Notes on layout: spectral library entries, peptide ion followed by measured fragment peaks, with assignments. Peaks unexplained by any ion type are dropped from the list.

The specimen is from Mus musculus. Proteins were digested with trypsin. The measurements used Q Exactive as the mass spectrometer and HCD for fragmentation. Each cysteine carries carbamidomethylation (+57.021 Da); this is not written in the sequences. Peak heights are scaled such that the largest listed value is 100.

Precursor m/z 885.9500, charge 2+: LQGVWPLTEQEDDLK
130.086	8	y1-NH3
147.112	9	y1
159.091	23	immonium W
211.144	11	int PL
225.123	8	b2-NH3
242.149	61	b2
260.196	11	y2
285.154	11	int QGV
299.171	49	b3
370.241	25	a4
398.237	17	b4
556.324	14	a5
584.317	18	b5
747.347	14	y6
977.447	17	y8
1187.576	100	y10
1373.649	63	y11
1529.739	31	y13
Certainty: 99%

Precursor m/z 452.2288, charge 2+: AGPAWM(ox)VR
70.066	81	immonium P
72.081	100	immonium V
101.071	12	a2
104.053	12	immonium M
129.066	13	b2
175.119	16	y1
226.119	12	b3
356.200	10	y6-CH4SO^2+
388.199	40	y6^2+
416.711	7	y7^2+
421.222	6	y3
543.304	8	y4-CH4SO
607.303	14	y4
614.339	6	y5-CH4SO
678.336	15	y5
Certainty: 99%

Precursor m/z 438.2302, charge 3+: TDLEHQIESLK
101.071	17	immonium Q
102.055	13	immonium E
110.071	100	immonium H
129.102	57	y1-H2O
130.086	62	y1-NH3
147.113	89	y1
189.087	45	a2
201.123	50	int SL
215.139	14	int LE-CO
217.081	56	b2
229.119	16	int DL
243.133	18	int LE
260.196	18	y2
266.126	14	int HQ
267.107	16	int EH
330.165	11	b3
347.228	29	y3
380.191	12	int LEH
427.741	86	y7^2+
476.273	21	y4
483.254	29	y8-H2O^2+
492.261	25	y8^2+
548.803	57	y9^2+
589.354	33	y5
597.316	12	y10-H2O^2+
597.810	25	y10-NH3^2+
606.315	58	y10^2+
717.414	27	y6
724.320	14	b6
854.463	36	y7
Certainty: 99%

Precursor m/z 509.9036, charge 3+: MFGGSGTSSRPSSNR
112.087	1	immonium R-NH3
120.081	19	immonium F
175.119	6	y1
177.103	3	int FG-CO
205.096	2	int FG
251.121	46	a2
279.115	6	b2
336.138	2	b3
402.210	1	y7^2+
445.728	1	y8^2+
496.250	1	y9^2+
524.759	5	y10^2+
543.254	1	y5-NH3
560.280	8	y5
568.277	4	y11^2+
588.281	1	y12-NH3^2+
596.785	10	y12^2+
616.292	7	y13-H2O^2+
625.297	100	y13^2+
689.826	3	y14-H2O^2+
690.319	5	y14-NH3^2+
698.830	35	y14^2+
786.379	1	y7-NH3
873.421	3	y8-NH3
Certainty: 99%